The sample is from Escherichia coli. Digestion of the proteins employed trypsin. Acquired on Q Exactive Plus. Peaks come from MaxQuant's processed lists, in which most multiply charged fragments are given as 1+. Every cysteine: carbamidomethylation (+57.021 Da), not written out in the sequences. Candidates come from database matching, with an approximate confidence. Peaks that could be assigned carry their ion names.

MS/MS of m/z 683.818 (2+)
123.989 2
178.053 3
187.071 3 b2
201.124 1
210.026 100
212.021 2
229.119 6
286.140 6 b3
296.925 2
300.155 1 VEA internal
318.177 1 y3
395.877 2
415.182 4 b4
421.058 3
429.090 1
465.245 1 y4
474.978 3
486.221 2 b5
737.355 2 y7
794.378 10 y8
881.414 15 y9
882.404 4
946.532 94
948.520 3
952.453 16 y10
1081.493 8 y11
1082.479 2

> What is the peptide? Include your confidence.
ADVEASGGNTFNGK
Confidence: 99%

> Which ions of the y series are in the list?
y3, y4, y7, y8, y9, y10 and y11.

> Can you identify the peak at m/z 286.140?
The annotation at m/z 286.140 is b3, which stands for the first 3 residues (ADV), charge 1+.

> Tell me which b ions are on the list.
b2, b3, b4 and b5.